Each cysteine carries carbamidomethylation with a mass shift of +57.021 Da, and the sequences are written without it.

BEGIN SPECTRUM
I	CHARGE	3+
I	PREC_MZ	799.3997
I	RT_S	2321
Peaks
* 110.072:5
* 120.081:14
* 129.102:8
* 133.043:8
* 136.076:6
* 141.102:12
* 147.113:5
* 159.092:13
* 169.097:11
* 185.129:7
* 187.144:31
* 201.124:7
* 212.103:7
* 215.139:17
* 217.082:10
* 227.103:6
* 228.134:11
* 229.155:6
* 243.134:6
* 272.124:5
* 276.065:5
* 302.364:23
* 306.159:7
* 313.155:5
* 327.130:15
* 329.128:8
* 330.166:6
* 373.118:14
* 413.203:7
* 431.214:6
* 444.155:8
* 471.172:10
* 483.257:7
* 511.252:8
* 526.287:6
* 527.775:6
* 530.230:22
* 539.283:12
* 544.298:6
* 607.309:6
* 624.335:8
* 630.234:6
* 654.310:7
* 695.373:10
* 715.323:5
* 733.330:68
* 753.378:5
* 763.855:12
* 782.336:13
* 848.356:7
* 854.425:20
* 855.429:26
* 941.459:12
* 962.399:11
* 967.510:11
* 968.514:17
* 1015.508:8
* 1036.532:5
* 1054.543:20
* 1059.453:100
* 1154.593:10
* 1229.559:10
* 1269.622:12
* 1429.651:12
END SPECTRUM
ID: TLSELPENGIIAVPNDPSNEMR (weak); TLSELPENGLIAVPNDPSNEMR (weak)
These differ only by I and L, which have the same mass.
Peak assignments for the leading candidate: y(9) 1059.45; y(6) 733.33; a(2) 187.14; y(9) 2+ 530.23; b(10) 1054.54; b(2) 215.14; int(PND) 327.13; b(9) 941.46; y(8) 962.40; y(11) 1229.56; int(SE) 217.08; int(PENGI) 511.25; int(PENGII) 624.34; b(4)-H2O 413.20; int(LS) 201.12; int(IA) 185.13; y(2) 306.16; y(7) 848.36; int(PN) 212.10; b(5) 544.30; int(LSE) 330.17; int(PE) 227.10; b(5)-H2O 526.29; int(EL) 243.13; b(4) 431.21; y(6)-H2O 715.32; b(10)-H2O 1036.53
Looks chimeric with: APCDWITVDTGSFK (2+), giving y(1) 147.11; b(2) 169.10; b(3) 329.13; b(4) 444.16; y(5) 539.28; b(5) 630.23; y(6) 654.31; y(7) 753.38; y(8) 854.43; y(9) 967.51

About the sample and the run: The sample was taken from Legionella pneumophila. Proteolysis: trypsin. Mass spectrometer Q Exactive, fragmentation HCD.